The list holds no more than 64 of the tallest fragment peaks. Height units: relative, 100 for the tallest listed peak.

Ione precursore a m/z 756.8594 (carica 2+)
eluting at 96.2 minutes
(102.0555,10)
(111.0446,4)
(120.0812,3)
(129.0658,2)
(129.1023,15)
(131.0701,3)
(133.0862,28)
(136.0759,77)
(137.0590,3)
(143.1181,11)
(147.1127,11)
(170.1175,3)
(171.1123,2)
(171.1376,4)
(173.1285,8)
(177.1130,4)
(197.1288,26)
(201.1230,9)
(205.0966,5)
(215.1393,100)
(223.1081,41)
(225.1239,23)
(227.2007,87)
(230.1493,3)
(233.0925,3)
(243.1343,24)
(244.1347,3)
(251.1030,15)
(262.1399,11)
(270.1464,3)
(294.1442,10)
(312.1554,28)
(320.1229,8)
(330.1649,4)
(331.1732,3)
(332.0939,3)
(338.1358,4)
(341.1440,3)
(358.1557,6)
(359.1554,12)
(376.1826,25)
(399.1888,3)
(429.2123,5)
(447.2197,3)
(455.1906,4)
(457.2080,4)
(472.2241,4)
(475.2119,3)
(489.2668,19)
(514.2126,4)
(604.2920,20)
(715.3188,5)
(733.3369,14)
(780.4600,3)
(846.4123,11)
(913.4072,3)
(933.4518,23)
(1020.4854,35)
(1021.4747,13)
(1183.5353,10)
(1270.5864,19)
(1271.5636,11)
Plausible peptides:
1) ELSYSSLEDLNDK | confident, 99%
Modifications: none | Formula: C64H101N15O27 | Calculated mass: 1511.6991 Da | Precursor mass error: +3.4 ppm | Intensity explained: 67% | Precursor neutral mass: 1511.704 Da
Identified fragments:
m/z 102.0555: a1
m/z 129.1023: y1-H2O
m/z 136.0759: Y immonium
m/z 147.1127: y1
m/z 173.1285: internal-LS-CO
m/z 201.1230: internal-LS
m/z 215.1393: a2
m/z 223.1081: internal-SY-CO
m/z 225.1239: b2-H2O
m/z 233.0925: internal-SY-H2O
m/z 243.1343: b2
m/z 251.1030: internal-SY
m/z 262.1399: y2
m/z 312.1554: b3-H2O
m/z 320.1229: internal-SYS-H2O
m/z 330.1649: b3
m/z 338.1358: internal-SYS
m/z 359.1554: y3-NH3
m/z 376.1826: y3
m/z 489.2668: y4
m/z 604.2920: y5
m/z 715.3188: y6-H2O
m/z 733.3369: y6
m/z 846.4123: y7
m/z 933.4518: y8
m/z 1020.4854: y9
m/z 1270.5864: y11

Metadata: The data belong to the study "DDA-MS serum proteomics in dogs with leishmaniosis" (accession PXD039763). The sample was prepared from Canis lupus familiaris. Sample conditions: material: serum; extract: SCX elution 100 mM NH4HCO3. Digestion: trypsin. Source instrument: Q Exactive.